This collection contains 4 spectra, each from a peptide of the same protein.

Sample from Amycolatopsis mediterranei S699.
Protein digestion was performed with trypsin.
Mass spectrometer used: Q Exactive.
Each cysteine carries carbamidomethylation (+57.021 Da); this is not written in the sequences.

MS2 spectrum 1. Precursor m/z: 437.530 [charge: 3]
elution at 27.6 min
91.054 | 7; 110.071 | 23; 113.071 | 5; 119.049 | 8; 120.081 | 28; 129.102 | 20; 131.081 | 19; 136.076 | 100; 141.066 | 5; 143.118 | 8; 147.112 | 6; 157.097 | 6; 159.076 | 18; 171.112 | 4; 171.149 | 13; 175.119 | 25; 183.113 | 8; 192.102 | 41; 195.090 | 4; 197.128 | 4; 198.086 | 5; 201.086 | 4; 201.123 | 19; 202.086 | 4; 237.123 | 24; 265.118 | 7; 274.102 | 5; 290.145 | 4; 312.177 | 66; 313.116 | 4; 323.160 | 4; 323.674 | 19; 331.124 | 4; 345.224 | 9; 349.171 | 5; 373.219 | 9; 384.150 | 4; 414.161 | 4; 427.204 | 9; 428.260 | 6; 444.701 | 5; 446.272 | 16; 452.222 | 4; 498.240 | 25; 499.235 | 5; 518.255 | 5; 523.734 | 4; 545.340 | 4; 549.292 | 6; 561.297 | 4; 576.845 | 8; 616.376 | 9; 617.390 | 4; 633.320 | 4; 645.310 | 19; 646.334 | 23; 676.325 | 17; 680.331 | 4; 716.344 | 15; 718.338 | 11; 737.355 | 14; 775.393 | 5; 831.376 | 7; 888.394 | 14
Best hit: YTGTGDAFADHR
Chance of being right: 0.99
Ion assignments:
175.12  y1
312.18  y2
427.20  y3
498.24  y4
645.31  y5
323.16  y5^2
716.34  y6
831.38  y7
888.39  y8
444.70  y8^2
523.73  y10^2
265.12  b2
237.12  a2
131.08  internal TG-CO
141.07  internal TG-H2O
159.08  internal TG
274.10  internal TGD
331.12  internal GTGD
110.07  immonium H
120.08  immonium F
136.08  immonium Y

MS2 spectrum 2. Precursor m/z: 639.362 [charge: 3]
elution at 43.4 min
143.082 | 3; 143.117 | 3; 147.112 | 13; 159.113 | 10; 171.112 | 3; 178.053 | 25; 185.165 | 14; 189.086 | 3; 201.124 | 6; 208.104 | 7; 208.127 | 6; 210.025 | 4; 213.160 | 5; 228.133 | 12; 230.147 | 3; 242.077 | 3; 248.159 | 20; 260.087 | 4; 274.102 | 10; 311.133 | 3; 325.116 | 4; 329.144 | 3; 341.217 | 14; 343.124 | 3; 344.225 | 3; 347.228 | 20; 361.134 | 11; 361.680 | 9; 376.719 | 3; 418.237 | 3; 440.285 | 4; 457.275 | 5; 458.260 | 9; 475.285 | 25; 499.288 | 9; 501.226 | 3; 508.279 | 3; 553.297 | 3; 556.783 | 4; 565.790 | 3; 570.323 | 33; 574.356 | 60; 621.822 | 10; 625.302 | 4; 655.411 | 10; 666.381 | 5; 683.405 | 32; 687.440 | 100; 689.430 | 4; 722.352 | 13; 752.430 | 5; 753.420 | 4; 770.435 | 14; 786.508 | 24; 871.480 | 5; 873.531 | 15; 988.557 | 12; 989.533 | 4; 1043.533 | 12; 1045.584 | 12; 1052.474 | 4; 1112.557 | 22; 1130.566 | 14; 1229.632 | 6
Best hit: KIEQALSTGDSVLVQVTK
Chance of being right: 0.99
Ion assignments:
147.11  y1
248.16  y2
347.23  y3
475.29  y4
574.36  y5
687.44  y6
344.23  y6^2
786.51  y7
873.53  y8
988.56  y9
1045.58  y10
499.29  b4
570.32  b5
683.41  b6
770.44  b7
871.48  b8
1043.53  b10
1130.57  b11
565.79  b11^2
1229.63  b12
230.15  y2-H2O
457.28  y4-H2O
458.26  y4-NH3
553.30  b5-NH3
666.38  b6-NH3
752.43  b7-H2O
753.42  b7-NH3
376.72  b7-H2O^2
1112.56  b11-H2O
556.78  b11-H2O^2
655.41  a6
185.17  internal VL-CO
189.09  internal ST
201.12  internal LS
213.16  internal VL
228.13  internal VQ
242.08  internal GDS-H2O
260.09  internal GDS
274.10  internal TGD
311.13  internal EQA-H2O
329.14  internal EQA
341.22  internal LVQ
361.13  internal STGD
440.29  internal VLVQ

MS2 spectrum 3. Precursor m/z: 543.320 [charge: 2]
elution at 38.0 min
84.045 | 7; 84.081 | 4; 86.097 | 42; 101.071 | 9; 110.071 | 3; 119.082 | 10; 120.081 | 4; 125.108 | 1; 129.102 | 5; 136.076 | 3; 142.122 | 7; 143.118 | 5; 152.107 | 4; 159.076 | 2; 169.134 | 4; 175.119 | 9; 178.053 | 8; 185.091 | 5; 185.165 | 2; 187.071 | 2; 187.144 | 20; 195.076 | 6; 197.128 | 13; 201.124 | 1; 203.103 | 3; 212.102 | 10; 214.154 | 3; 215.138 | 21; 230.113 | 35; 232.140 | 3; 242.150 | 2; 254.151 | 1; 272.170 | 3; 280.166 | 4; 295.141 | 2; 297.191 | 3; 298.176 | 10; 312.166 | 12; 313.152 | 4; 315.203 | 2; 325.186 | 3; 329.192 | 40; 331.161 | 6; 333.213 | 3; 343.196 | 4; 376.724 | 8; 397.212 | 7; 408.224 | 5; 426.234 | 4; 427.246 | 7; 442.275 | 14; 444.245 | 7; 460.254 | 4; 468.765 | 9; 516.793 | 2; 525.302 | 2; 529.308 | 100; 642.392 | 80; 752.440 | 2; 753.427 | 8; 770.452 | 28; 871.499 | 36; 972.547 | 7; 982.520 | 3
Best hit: LTTQISLPGR
Chance of being right: 0.99
Ion assignments:
175.12  y1
232.14  y2
329.19  y3
442.28  y4
529.31  y5
642.39  y6
770.45  y7
871.50  y8
972.55  y9
215.14  b2
444.25  b4
312.17  y3-NH3
752.44  y7-H2O
753.43  y7-NH3
376.72  y7-H2O^2
427.25  y8-H2O^2
197.13  b2-H2O
298.18  b3-H2O
426.23  b4-H2O
187.14  a2
185.09  internal TT-H2O
201.12  internal IS
203.10  internal TT
212.10  internal TQ-H2O
214.15  internal QI-CO
230.11  internal TQ
242.15  internal QI
313.15  internal TTQ-H2O
325.19  internal TQI-H2O
331.16  internal TTQ
343.20  internal TQI
84.05  immonium Q-NH3
86.10  immonium L/I
101.07  immonium Q

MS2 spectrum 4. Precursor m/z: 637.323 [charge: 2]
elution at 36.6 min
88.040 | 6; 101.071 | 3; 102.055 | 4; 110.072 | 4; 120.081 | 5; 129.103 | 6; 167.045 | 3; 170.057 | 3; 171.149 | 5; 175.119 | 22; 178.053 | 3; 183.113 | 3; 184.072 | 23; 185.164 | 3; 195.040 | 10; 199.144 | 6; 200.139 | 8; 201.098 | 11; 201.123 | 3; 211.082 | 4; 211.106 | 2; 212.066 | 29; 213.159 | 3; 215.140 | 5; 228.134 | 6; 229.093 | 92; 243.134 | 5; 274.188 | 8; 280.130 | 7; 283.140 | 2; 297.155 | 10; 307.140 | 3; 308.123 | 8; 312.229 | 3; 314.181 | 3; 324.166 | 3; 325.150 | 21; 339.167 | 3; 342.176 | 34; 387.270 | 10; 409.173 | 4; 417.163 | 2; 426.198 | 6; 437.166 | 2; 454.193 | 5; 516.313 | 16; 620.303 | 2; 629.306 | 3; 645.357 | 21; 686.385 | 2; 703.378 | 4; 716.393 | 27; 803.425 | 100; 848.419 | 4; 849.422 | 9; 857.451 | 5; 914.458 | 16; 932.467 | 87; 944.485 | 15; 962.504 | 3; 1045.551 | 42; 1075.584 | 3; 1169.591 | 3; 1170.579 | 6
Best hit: NNLESAEEIVR
Chance of being right: 0.99
Ion assignments:
175.12  y1
274.19  y2
387.27  y3
516.31  y4
645.36  y5
716.39  y6
803.43  y7
932.47  y8
1045.55  y9
229.09  b2
342.18  b3
914.46  y8-H2O
211.08  b2-H2O
212.07  b2-NH3
324.17  b3-H2O
325.15  b3-NH3
454.19  b4-NH3
201.10  a2
314.18  a3
185.16  internal IV-CO
200.14  internal NL-CO
213.16  internal IV
215.14  internal LE-CO
228.13  internal NL
243.13  internal LE
417.16  internal ESAE
102.06  immonium E

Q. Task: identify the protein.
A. Ribonuclease E (RAM_34405, A0A9R0UBS5).

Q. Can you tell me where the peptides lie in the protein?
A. KIEQALSTGDSVLVQVTK (441-458), LTTQISLPGR (468-477), YTGTGDAFADHR (613-624), NNLESAEEIVR (677-687).

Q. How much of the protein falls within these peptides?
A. 5% coverage, from 51 of 980 residues.